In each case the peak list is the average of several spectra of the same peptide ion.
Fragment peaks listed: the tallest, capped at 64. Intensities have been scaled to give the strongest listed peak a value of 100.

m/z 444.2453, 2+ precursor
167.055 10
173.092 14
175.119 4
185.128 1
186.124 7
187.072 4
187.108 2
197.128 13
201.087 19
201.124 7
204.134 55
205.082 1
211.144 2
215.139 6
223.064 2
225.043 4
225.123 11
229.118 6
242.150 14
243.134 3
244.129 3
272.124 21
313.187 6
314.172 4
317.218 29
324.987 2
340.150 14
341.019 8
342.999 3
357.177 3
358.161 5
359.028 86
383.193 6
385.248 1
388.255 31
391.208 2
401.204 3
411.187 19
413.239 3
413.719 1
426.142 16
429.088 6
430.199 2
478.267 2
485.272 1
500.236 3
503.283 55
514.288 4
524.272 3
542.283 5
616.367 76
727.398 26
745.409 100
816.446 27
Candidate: AAELDALGK [0.99]
PTMs: none
Monoisotopic mass: 886.4760 Da
Bonds covered: 7 of 8
Protein match: Phosphoglycerate kinase (pgk, P0A799)
Fragment assignments: {"int(AE-CO)": 173.092, "int(AL)": 185.128, "y2-H2O": 186.124, "int(DA)": 187.072, "y2-NH3": 187.108, "int(AE)": 201.087, "int(LD-CO)": 201.124, "y2": 204.134, "int(EL-CO)": 215.139, "int(EL-H2O)": 225.123, "int(LD)": 229.118, "int(ALG)": 242.150, "int(EL)": 243.134, "a3": 244.129, "b3": 272.124, "int(AEL)": 314.172, "y3": 317.218, "int(ELD-H2O)": 340.150, "int(DALG)": 357.177, "int(ELD)": 358.161, "y4": 388.255, "int(LDAL)": 413.239, "y5-H2O": 485.272, "b5": 500.236, "y5": 503.283, "y6": 616.367, "y7-H2O": 727.398, "y7": 745.409, "y8": 816.446}

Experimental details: The material is from Escherichia coli. How were the ions fragmented? By HCD.